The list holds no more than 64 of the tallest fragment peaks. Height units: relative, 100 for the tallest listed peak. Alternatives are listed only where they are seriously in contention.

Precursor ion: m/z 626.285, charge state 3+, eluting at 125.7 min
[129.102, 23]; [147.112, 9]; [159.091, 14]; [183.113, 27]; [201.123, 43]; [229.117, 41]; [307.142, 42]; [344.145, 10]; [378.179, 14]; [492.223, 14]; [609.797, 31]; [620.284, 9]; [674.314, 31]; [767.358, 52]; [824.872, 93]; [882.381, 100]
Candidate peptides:
- LDDWELRDDVQNAC(cam)K, probability 0.98
Modified residues: carbamidomethylation on C14 | Chemical formula: C78H121N23O29S | Matched intensity: 95% | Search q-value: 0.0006 | Protein match: Enoyl-[acyl-carrier-protein] reductase [NADH] (fabV, Q88E33) | Protein positions: 337-351 | Taxon: Pseudomonas putida | Residues the ladder does not order: L6-V10
Peak assignments: 129.102 = y1-H2O, 147.112 = y1, 159.091 = immonium W, 201.123 = a2, 229.117 = b2, 307.142 = y2, 344.145 = b3, 378.179 = y3, 492.223 = y4, 609.797 = y10++, 620.284 = y5, 674.314 = y11++, 767.358 = y12++, 824.872 = y13++, 882.381 = y14++

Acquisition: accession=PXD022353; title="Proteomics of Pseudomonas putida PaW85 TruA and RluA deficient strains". Origin (species): Pseudomonas putida KT2440. Recorded for this sample: strain: PaW85 (KT2440 isogenic); material: whole cells; genotype: rluA deletion; medium: M9 glucose + casamino acids; time: mid-log phase. Proteins were proteolysed with trypsin. MS used: LTQ Orbitrap XL.